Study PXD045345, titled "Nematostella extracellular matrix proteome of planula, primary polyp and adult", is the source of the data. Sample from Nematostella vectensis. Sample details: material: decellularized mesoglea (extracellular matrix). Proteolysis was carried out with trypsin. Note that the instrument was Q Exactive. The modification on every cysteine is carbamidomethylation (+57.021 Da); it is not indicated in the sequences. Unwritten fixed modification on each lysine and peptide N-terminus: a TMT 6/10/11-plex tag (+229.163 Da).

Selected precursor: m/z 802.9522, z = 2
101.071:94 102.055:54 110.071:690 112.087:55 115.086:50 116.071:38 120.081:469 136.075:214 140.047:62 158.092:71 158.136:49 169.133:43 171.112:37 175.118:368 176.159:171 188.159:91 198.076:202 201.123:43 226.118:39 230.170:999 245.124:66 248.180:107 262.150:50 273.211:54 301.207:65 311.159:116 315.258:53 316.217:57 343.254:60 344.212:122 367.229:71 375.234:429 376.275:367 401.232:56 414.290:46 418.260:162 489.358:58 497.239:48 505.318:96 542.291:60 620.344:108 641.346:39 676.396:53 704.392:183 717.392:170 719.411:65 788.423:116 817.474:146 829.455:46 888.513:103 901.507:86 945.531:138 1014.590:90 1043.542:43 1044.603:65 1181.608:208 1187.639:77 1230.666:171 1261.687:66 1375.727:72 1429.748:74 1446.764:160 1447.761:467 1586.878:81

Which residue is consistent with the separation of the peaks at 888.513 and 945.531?
Between the peaks lies a gap of 57.018, matching glycine (G), for which the residue mass is 57.021.

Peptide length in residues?
The peptide has 13 residues.

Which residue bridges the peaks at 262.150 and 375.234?
Gap of 113.084 observed, consistent with residue mass 113.084 for leucine or isoleucine (L/I).

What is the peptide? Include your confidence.
NGW(kyn)LLAGVADLSR
How sure: probable, 90%

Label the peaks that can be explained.
imm(R-NH3) 112.087, y1-NH3 158.092, y1 175.118, tag ion 230.170, y2-NH3 245.124, y2 262.150, a1 316.217, b1 344.212, y3 375.234, b2 401.232, a4 676.396, b4 704.392, y7 717.392, y8 788.423, b5 817.474, b6 888.513, y9 901.507, b7 945.531, y10 1014.590, b8 1044.603, y11-NH3 1187.639, b10 1230.666, y12 1261.687

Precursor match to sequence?
Error +0.8 ppm vs. calculated m/z 802.9515.

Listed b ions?
b1, b2, b4, b5, b6, b7, b8 and b10.

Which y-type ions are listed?
y1, y2, y3, y7, y8, y9, y10 and y12.

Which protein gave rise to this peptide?
Uncharacterized protein (NEMVEDRAFT_v1g212384, A7SHJ7), residues 122 to 134.